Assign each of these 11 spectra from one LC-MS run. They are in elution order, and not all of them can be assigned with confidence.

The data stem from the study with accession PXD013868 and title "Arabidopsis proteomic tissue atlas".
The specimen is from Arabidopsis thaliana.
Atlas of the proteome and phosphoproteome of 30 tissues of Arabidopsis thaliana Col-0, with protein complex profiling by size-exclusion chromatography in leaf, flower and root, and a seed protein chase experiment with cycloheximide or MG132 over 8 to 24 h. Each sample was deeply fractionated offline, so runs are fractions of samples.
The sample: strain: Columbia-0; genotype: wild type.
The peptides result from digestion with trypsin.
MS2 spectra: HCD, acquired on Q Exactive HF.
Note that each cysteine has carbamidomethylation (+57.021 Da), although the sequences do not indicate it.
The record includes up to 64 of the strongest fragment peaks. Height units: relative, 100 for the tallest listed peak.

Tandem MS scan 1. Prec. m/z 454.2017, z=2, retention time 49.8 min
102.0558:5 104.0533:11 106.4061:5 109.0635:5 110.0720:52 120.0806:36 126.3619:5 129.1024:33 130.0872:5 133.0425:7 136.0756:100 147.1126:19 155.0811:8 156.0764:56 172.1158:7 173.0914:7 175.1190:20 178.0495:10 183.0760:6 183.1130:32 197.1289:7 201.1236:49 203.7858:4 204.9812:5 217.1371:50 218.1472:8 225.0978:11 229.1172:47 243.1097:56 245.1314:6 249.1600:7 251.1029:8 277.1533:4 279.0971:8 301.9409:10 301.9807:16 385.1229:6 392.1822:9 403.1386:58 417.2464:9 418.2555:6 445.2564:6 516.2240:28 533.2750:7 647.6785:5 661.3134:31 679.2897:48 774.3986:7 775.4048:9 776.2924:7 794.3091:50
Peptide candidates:
#1 IDYLCSH (prob. 99%)
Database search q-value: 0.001
Order not fixed by the main ion series: none
Assigned peaks: 110.0720 imm H; 133.0425 imm C(cam); 136.0756 imm Y; 156.0764 y1; 201.1236 a2; 225.0978 y2-H2O; 229.1172 b2; 243.1097 y2; 249.1600 internal-YL-CO; 251.1029 internal-DY-CO; 277.1533 internal-YL; 279.0971 internal-DY; 385.1229 y3-H2O; 392.1822 b3; 403.1386 y3; 516.2240 y4; 679.2897 y5; 776.2924 y6-H2O; 794.3091 y6

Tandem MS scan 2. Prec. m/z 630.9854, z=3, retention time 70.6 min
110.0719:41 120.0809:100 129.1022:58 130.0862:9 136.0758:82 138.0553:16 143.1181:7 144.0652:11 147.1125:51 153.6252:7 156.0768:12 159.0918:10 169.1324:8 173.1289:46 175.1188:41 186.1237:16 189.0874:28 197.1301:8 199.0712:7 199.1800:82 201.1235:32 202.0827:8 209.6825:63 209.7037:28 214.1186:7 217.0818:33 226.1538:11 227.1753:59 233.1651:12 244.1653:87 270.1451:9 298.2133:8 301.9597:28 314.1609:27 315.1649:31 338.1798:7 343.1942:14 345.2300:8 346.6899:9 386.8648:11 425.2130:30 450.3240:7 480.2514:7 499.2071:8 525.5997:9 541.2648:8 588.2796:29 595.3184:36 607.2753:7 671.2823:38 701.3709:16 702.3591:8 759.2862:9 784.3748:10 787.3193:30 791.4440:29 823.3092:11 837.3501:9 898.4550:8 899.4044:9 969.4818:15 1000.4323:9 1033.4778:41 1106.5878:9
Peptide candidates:
#1 VHTSVAPVVTDLGEM(ox)YR at M+1 (prob. 98%)
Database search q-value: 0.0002
Order not fixed by the main ion series: V1-T3, V5-A6, G13-Y16
Assigned peaks: 110.0719 imm H; 136.0758 imm Y; 175.1188 y1; 338.1798 b3; 346.6899 b7 2+; 425.2130 b4; 595.3184 b6; 671.2823 y5; 784.3748 y6; 791.4440 b8; 899.4044 y7; 1000.4323 y8; 1106.5878 b11

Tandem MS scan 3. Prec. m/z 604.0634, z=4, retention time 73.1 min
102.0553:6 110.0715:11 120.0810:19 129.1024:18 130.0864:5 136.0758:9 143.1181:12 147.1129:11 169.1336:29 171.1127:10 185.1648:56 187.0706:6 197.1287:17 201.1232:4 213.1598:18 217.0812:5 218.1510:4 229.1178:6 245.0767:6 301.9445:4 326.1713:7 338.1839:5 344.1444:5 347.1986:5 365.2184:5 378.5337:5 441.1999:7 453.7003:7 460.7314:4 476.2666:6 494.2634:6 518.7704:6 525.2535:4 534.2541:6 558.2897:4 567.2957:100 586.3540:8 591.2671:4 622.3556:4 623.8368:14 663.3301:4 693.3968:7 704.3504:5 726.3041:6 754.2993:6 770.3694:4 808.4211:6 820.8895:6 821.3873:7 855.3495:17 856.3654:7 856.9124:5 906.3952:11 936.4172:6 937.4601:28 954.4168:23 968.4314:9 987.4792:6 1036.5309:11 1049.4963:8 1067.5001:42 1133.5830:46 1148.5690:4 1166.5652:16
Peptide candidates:
#1 VLTVHGSEDEVIPVEDAKEFAK at M+1 (prob. 99%)
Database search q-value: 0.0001
Order not fixed by the main ion series: V1-L2, T3-E10
Assigned peaks: 102.0553 imm E; 110.0715 imm H; 120.0810 imm F; 129.1024 y1-H2O; 130.0864 y1-NH3; 147.1129 y1; 169.1336 internal-PV-CO; 185.1648 a2; 187.0706 internal-DA; 197.1287 internal-PV; 201.1232 y2-NH3; 213.1598 b2; 217.0812 internal-SE; 218.1510 y2; 229.1178 internal-EV; 245.0767 internal-ED; 326.1713 internal-PVE; 338.1839 internal-TVH; 344.1444 internal-DEV; 347.1986 y6 2+; 365.2184 y3; 378.5337 y10 3+; 441.1999 internal-PVED; 460.7314 b9-H2O 2+; 494.2634 y4; 518.7704 y9 2+; 525.2535 b10-H2O 2+; 534.2541 b10 2+; 558.2897 y10-H2O 2+; 567.2957 y10 2+; 622.3556 y5; 623.8368 y11 2+; 693.3968 y6; 808.4211 y7; 937.4601 y8; 1036.5309 y9; 1049.4963 b10-H2O; 1067.5001 b10; 1133.5830 y10; 1148.5690 b11-H2O; 1166.5652 b11

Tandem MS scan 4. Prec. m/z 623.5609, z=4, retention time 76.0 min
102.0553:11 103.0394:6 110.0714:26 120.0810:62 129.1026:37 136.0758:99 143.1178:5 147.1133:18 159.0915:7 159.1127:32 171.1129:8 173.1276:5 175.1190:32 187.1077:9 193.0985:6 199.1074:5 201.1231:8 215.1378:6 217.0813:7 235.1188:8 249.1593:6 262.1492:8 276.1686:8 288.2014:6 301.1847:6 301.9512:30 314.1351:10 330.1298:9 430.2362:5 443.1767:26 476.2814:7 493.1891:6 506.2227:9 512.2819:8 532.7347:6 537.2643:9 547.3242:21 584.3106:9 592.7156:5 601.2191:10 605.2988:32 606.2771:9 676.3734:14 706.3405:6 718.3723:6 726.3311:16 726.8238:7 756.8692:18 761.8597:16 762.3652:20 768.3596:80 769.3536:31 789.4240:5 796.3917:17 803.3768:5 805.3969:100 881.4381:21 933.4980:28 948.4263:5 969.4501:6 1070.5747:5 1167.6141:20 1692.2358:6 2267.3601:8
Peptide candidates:
#1 FKDDVYLPTDEPHGSIEATLSR at M+1 (prob. 99%)
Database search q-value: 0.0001
Order not fixed by the main ion series: F1-K2, D10-E11, G14-I16, T19-L20
Assigned peaks: 102.0553 imm E; 110.0714 imm H; 120.0810 imm F; 136.0758 imm Y; 171.1129 internal-PT-CO; 173.1276 internal-SI-CO; 175.1190 y1; 199.1074 internal-PT; 201.1231 internal-SI; 215.1378 internal-TL; 217.0813 internal-TD; 235.1188 internal-PH; 262.1492 y2; 276.1686 b2; 314.1351 internal-PTD; 330.1298 internal-DDV; 430.2362 y8-NH3 2+; 443.1767 internal-PTDE; 476.2814 y4; 506.2227 b4; 537.2643 y15 3+; 547.3242 y5; 584.3106 y11 2+; 605.2988 b5; 676.3734 y6; 706.3405 y13 2+; 756.8692 y14 2+; 768.3596 b6; 796.3917 y15-H2O 2+; 805.3969 y15 2+; 881.4381 b7; 933.4980 y9; 1070.5747 y10; 1167.6141 y11

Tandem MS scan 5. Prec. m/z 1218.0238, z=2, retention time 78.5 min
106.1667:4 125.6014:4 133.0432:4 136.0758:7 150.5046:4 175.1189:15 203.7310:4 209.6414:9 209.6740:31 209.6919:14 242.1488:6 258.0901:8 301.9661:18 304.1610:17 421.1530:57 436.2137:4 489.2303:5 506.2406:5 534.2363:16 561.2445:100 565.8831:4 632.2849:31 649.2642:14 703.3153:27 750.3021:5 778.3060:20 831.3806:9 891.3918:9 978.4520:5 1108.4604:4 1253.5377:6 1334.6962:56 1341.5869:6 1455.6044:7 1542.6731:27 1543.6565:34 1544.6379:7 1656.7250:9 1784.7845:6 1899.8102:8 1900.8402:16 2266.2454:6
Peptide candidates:
#1 CPYLDEISDSSTSFQAAPCER at M+2 (prob. 99%)
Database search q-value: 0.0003
Order not fixed by the main ion series: C1-P2, S8-S10, S11-S13, P18-C19
Assigned peaks: 133.0432 a1; 136.0758 imm Y; 175.1189 y1; 258.0901 b2; 304.1610 y2; 421.1530 b3; 489.2303 internal-PYLD; 506.2406 a4; 534.2363 b4; 561.2445 y4; 632.2849 y5; 649.2642 b5; 703.3153 y6; 778.3060 b6; 831.3806 y7; 891.3918 b7; 978.4520 y8; 1253.5377 y11; 1455.6044 b13; 1542.6731 y14; 1784.7845 y16; 1899.8102 y17

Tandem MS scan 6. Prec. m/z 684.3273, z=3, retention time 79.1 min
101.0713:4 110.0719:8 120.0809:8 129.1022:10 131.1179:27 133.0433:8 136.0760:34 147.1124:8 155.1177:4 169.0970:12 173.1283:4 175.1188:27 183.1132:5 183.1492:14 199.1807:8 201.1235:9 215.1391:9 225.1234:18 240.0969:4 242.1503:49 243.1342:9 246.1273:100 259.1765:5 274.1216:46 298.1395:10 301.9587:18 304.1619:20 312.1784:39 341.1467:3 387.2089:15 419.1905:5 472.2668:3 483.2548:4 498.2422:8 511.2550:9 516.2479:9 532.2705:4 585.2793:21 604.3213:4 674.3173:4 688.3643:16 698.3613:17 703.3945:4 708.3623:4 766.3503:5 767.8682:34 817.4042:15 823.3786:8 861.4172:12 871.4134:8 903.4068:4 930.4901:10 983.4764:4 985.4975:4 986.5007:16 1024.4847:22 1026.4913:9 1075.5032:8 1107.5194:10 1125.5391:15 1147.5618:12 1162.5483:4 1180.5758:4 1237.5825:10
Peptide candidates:
#1 CILEPAEGGVYYLSADHR at M+1 (prob. 99%)
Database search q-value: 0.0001
Order not fixed by the main ion series: C1-I2, P5-G8, G9-V10, A15-D16
Assigned peaks: 110.0719 imm H; 133.0433 a1; 136.0760 imm Y; 169.0970 internal-PA; 173.1283 internal-LS-CO; 175.1188 y1; 183.1132 internal-LS-H2O; 201.1235 internal-LS; 215.1391 internal-LE-CO; 225.1234 internal-LE-H2O; 243.1342 internal-LE; 246.1273 a2; 274.1216 b2; 298.1395 internal-EPA; 312.1784 y2; 387.2089 b3; 498.2422 y4; 511.2550 internal-PAEGGV; 516.2479 b4; 585.2793 y5; 698.3613 y6; 767.8682 y14 2+; 823.3786 y15-H2O 2+; 861.4172 y7; 1024.4847 y8; 1026.4913 b10; 1180.5758 y10

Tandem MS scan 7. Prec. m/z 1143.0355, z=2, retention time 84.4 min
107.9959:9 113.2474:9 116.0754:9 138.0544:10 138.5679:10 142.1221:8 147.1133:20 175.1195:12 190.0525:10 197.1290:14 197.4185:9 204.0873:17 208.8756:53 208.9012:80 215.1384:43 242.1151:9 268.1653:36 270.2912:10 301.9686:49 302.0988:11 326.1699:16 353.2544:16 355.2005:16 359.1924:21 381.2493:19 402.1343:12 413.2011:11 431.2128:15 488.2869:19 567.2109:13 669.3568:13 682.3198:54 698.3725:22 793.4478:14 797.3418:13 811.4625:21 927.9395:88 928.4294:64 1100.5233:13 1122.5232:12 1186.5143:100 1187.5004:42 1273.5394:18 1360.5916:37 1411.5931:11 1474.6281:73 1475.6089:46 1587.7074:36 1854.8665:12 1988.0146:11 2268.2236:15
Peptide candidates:
#1 LTESPGLINSSPYEDGW(diox)M(ox)IK (prob. 85%)
#2 anything else (prob. 15%)
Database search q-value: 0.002
Order not fixed by the main ion series: L1-T2, E3-S4, P5-L7, P12-E14, G16-I19
Assigned peaks: 147.1133 y1; 197.1290 b2-H2O; 215.1384 b2; 242.1151 internal-SPG; 268.1653 internal-PGL; 302.0988 internal-EDG; 326.1699 b3-H2O; 355.2005 internal-SPGL; 381.2493 internal-PGLI; 413.2011 b4-H2O; 431.2128 b4; 682.3198 y5; 698.3725 b7; 793.4478 b8-H2O; 797.3418 y6; 811.4625 b8; 927.9395 y16 2+; 1186.5143 y9; 1273.5394 y10; 1360.5916 y11; 1474.6281 y12; 1587.7074 y13; 1854.8665 y16

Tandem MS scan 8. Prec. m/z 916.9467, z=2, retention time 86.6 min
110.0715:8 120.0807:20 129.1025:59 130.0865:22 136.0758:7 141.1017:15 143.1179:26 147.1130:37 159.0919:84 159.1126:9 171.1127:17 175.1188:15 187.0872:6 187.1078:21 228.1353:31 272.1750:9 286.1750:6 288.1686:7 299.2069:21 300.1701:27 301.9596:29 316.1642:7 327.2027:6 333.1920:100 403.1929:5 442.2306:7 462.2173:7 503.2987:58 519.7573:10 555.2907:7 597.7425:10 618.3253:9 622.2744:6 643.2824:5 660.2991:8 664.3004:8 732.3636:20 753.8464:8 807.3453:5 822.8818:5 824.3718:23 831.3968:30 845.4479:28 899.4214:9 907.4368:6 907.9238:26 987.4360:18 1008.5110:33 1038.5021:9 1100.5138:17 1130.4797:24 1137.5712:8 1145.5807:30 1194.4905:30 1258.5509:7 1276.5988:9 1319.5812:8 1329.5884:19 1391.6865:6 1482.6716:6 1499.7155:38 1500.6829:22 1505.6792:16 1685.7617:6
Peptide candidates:
#1 GIGVDNMHYLNDGLWK at M+1 (prob. 99%)
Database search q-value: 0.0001
Order not fixed by the main ion series: G1-I2, G13-L14
Assigned peaks: 110.0715 imm H; 129.1025 y1-H2O; 130.0865 y1-NH3; 136.0758 imm Y; 143.1179 a2; 147.1130 y1; 159.0919 imm W; 171.1127 b2; 228.1353 b3; 272.1750 internal-LW-CO; 299.2069 a4; 300.1701 internal-LW; 316.1642 y2-NH3; 327.2027 b4; 333.1920 y2; 442.2306 b5; 503.2987 y4; 618.3253 y5; 732.3636 y6; 807.3453 b8-NH3; 822.8818 y14-NH3 2+; 824.3718 b8; 831.3968 y14 2+; 845.4479 y7; 907.4368 p-H2O 2+; 907.9238 p-NH3 2+; 987.4360 b9; 1008.5110 y8; 1100.5138 b10; 1145.5807 y9; 1276.5988 y10; 1329.5884 b12; 1482.6716 b14-NH3; 1499.7155 b14; 1505.6792 y12; 1685.7617 b15

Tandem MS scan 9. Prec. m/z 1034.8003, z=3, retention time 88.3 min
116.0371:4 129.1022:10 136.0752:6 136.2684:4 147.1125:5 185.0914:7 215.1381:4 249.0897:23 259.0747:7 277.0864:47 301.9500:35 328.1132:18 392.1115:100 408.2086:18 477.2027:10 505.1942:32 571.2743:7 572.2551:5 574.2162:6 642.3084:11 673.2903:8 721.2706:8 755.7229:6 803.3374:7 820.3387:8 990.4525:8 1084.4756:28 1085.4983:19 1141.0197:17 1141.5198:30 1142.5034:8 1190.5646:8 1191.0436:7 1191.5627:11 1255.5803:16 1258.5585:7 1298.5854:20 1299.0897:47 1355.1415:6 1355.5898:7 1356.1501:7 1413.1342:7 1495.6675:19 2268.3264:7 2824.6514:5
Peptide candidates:
#1 M(ox)EDLSEVITSAEFHPTHCNMLAYSSSK at M+2 (prob. 90%)
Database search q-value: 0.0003
Order not fixed by the main ion series: M1-E2, S5-E6, T9-S10, A11-H14, P15-L21
Assigned peaks: 129.1022 y1-H2O; 136.0752 imm Y; 147.1125 y1; 215.1381 internal-IT; 249.0897 a2; 259.0747 b2-H2O; 277.0864 b2; 328.1132 b3-CH4SO; 392.1115 b3; 408.2086 y4; 477.2027 a4; 505.1942 b4; 571.2743 y5; 574.2162 b5-H2O; 642.3084 y6; 721.2706 b6; 820.3387 b7; 990.4525 y17 2+; 1084.4756 y19 2+; 1141.0197 y20 2+; 1141.5198 y20 2+ isotope; 1142.5034 y10-H2O; 1190.5646 y21 2+; 1298.5854 y23 2+; 1299.0897 y23 2+ isotope; 1355.1415 y24 2+; 1495.6675 y13

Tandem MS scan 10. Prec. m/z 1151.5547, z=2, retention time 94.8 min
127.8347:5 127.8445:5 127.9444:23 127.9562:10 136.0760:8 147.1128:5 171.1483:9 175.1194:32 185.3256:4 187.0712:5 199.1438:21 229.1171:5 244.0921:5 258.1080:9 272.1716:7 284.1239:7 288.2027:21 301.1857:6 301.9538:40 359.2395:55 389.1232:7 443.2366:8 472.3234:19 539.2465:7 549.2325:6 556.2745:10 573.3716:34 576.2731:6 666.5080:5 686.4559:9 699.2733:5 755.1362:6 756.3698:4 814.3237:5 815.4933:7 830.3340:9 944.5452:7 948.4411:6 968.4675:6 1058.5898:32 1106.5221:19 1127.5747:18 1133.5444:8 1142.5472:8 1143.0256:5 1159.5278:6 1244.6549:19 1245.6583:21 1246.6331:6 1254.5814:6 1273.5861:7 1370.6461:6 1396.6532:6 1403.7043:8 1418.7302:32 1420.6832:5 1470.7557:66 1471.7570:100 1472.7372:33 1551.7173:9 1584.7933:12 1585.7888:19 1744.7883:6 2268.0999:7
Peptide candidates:
#1 VVENNCNPEWNEELTLALR at M+2 (prob. 98%)
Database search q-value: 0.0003
Order not fixed by the main ion series: E3-N5, P8-E9
Assigned peaks: 171.1483 a2; 175.1194 y1; 199.1438 b2; 229.1171 internal-VE; 244.0921 internal-EN; 288.2027 y2; 359.2395 y3; 389.1232 internal-NNC; 472.3234 y4; 539.2465 b5-NH3; 556.2745 b5; 573.3716 y5; 686.4559 y6; 699.2733 b6-NH3; 815.4933 y7; 830.3340 b7; 944.5452 y8; 1058.5898 y9; 1244.6549 y10; 1245.6583 y10 isotope; 1470.7557 y12; 1471.7570 y12 isotope; 1584.7933 y13; 1585.7888 y13 isotope

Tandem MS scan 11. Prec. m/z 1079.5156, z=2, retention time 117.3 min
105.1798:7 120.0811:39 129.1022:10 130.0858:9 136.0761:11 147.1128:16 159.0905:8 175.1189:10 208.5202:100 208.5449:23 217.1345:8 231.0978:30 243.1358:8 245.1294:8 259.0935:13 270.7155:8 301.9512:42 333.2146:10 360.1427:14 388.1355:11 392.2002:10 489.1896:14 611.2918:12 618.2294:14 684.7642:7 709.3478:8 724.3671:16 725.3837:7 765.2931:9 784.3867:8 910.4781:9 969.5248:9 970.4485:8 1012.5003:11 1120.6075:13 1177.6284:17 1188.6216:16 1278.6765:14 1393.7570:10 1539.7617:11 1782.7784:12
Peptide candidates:
#1 TEEEEFNTGPLSVLMM(ox)SVK at M+1 (prob. 55%)
#2 TEEEEFNTGPLSVLM(ox)MSVK at M+1 (prob. 45%)
Same sequence; the site is what is uncertain.
Assigned peaks for the first candidate: 120.0811 imm F; 129.1022 y1-H2O; 130.0858 y1-NH3; 147.1128 y1; 231.0978 b2; 333.2146 y3; 360.1427 b3; 388.1355 internal-EEE; 489.1896 b4; 611.2918 y5; 618.2294 b5; 724.3671 y6; 765.2931 b6; 910.4781 y8; 1120.6075 y10; 1177.6284 y11; 1278.6765 y12; 1539.7617 y14